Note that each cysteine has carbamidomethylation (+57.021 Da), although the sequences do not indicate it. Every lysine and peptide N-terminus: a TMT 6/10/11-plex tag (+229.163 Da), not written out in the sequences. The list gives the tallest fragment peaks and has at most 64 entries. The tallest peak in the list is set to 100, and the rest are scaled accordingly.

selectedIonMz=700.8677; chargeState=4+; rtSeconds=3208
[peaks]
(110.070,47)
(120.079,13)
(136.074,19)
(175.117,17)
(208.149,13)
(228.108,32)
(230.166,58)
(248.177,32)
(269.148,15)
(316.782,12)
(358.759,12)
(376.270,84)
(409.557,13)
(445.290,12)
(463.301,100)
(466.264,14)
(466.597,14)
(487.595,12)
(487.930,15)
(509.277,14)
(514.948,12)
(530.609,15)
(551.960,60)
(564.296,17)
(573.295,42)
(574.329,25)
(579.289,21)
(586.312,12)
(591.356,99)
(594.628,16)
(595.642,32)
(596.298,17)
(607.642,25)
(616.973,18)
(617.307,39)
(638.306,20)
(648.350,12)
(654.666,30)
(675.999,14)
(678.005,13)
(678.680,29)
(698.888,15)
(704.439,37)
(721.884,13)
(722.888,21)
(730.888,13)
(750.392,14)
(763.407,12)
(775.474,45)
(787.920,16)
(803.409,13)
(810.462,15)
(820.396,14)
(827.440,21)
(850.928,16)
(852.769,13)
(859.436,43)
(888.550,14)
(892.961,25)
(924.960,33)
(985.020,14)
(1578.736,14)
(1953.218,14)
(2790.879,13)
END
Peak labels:
ion	m/z
y1	376.270
y2	463.301
y3	591.356
y4	704.439
y5	775.474
y6	888.550
b12+++	638.306
b13+++	675.999
y2-H2O	445.290
y3-NH3	574.329
b3-NH3	573.295
tag ion	230.166
Matches:
1. GRM(ox)SMKEVDEQM(ox)LAIQSK	moderate
2. GRM(ox)SM(ox)KEVDEQMLAIQSK	very low
From protein: Tubulin beta-3 chain (Tubb3, Q9ERD7)
Residues: 319-336
Organism: Mus musculus

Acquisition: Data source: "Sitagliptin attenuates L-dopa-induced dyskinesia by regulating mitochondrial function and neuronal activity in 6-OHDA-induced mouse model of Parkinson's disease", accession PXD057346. The sample was sourced from Mus musculus. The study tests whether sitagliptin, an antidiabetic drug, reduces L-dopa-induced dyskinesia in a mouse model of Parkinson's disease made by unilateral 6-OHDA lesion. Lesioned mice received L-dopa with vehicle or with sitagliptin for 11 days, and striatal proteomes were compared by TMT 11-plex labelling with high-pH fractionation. Conditions of this sample: run type: fraction series; material: striatum; mixed conditions: vehicle + L-dopa and sitagliptin + L-dopa; fraction: fraction 09. The proteins had been digested by trypsin. Fragmentation by HCD; spectra measured on Orbitrap Exploris 240.